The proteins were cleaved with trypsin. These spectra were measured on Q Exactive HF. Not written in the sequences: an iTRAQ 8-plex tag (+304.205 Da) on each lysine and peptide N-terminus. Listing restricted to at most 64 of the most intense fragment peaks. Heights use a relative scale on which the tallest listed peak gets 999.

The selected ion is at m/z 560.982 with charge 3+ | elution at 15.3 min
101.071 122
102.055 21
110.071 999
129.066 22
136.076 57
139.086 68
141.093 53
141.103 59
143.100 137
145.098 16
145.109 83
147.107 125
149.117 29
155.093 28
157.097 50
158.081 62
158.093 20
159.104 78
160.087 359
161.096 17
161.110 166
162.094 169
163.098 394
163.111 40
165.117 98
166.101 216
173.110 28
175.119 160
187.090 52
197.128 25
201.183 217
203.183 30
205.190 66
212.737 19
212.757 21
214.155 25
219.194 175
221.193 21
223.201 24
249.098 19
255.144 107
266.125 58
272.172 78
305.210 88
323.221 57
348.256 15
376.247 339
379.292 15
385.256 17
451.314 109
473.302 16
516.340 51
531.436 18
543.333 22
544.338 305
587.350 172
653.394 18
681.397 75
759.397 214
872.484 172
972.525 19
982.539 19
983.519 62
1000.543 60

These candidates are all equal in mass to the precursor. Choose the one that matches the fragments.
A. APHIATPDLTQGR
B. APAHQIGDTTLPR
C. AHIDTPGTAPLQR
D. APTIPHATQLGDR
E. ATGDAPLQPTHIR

Candidate B: APAHQIGDTTLPR. Count of matched b and y ions: 3 for A, 11 for B, 2 for C, 3 for D and 2 for E.

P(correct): 99%
Ions assigned:
110.071  H immonium
376.247  b1
544.338  b3
759.397  y7
872.484  y8
587.350  y5
175.119  y1
101.071  Q immonium
255.144  y2-NH3
305.210  whole tag
272.172  y2
681.397  b4
983.519  y9-NH3
1000.543  y9
266.125  int. HQ
516.340  a3
158.093  y1-NH3
982.539  y9-H2O
385.256  y3
473.302  b2
348.256  a1